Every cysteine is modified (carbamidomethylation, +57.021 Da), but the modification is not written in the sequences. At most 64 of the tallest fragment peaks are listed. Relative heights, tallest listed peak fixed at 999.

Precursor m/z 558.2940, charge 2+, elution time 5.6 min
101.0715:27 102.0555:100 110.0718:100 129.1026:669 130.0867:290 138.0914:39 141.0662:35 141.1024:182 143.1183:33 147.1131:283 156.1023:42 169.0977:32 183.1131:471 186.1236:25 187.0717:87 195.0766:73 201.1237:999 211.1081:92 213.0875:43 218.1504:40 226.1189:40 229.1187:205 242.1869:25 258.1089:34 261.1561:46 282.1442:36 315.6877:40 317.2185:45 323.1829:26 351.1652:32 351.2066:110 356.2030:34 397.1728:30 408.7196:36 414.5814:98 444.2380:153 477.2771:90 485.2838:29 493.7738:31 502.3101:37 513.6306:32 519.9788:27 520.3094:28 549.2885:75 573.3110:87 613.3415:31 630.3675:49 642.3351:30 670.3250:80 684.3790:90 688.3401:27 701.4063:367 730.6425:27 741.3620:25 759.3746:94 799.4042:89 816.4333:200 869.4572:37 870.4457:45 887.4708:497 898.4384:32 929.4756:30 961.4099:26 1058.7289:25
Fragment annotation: 147.11 = y_1, 218.15 = y_2, 502.31 = y_4, 630.37 = y_5, 315.69 = y_5 2+, 701.41 = y_6, 351.21 = y_6 2+, 816.43 = y_7, 408.72 = y_7 2+, 887.47 = y_8, 444.24 = y_8 2+, 493.77 = y_9 2+, 229.12 = b_2, 898.44 = b_8, 129.10 = y_1-H2O, 130.09 = y_1-NH3, 485.28 = y_4-NH3, 613.34 = y_5-NH3, 684.38 = y_6-NH3, 799.40 = y_7-NH3, 869.46 = y_8-H2O, 870.45 = y_8-NH3, 211.11 = b_2-H2O, 282.14 = b_3-H2O, 397.17 = b_4-H2O, 102.06 = a_1, 201.12 = a_2, 549.29 = parent-H2O 2+, 187.07 = int AD, 258.11 = int ADA, 356.20 = int AQR, 101.07 = imm. Q
Suggested sequence: EVADAQRQAK
Confidence in the match: almost certain, 99%
Competing matches: nothing close
Mods: none
Monoisotopic mass: 1114.5731 Da
Precursor mass error: +0.3 ppm
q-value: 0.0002

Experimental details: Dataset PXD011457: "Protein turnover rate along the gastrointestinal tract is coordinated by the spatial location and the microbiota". Taxonomy: Mus musculus. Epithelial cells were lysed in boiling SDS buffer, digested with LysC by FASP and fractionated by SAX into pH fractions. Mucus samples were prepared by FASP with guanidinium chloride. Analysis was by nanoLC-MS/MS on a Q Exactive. The peptide ions were fragmented by HCD.